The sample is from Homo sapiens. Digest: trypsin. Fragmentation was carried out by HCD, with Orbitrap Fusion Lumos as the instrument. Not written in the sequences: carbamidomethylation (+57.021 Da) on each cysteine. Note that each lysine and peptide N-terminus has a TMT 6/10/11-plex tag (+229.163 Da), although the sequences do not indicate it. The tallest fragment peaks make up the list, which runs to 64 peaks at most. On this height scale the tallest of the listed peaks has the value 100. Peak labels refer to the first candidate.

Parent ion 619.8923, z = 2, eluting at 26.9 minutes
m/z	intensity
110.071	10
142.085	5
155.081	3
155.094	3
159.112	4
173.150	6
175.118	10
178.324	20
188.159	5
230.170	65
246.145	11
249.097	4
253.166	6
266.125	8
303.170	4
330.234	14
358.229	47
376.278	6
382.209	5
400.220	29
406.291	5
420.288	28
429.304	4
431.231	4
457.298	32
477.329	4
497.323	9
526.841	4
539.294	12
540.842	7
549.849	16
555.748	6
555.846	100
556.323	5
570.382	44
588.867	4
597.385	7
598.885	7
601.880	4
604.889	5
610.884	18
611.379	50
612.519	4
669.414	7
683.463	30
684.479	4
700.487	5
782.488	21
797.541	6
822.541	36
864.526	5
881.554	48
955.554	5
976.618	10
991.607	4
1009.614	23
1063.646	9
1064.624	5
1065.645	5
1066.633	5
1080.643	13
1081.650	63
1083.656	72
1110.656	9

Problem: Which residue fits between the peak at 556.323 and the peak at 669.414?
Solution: With a residue mass of 113.084, leucine or isoleucine (L/I) matches the gap of 113.091.

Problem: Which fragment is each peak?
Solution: y1 (175.118), y5 (556.323), y6 (669.414), y7 (782.488), y8 (881.554), b2 (358.229), b3 (457.298), b4 (570.382), b5 (683.463), y5-NH3 (539.294), y8-NH3 (864.526), a2 (330.234), a3 (429.304), p-H2O++ (610.884), p-NH3++ (611.379), int. NGLP (382.209), intact tag (230.170)

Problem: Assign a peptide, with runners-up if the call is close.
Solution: GAVLINGLPR (confident, 99%)